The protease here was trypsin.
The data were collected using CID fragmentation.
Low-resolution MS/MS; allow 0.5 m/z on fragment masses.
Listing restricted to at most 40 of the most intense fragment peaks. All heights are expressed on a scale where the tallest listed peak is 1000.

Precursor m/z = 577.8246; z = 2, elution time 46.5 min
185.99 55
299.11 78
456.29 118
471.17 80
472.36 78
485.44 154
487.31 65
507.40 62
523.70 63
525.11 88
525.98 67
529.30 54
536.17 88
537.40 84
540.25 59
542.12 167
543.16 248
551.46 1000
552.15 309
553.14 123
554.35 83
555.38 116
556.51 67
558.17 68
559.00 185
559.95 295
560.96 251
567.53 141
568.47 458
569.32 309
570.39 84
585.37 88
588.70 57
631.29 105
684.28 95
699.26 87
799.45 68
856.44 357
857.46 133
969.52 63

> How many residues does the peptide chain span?
11 residues in total.

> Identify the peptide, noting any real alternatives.
ANIGDVEPLVK
Conf.: 99%

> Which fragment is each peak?
456.29 [y4] | 585.37 [y5] | 684.28 [y6] | 799.45 [y7] | 856.44 [y8] | 969.52 [y9] | 485.44 [y9^2] | 185.99 [b2] | 299.11 [b3] | 471.17 [b5] | 699.26 [b7] | 568.47 [p-H2O^2] | 857.46 [y8 isotope]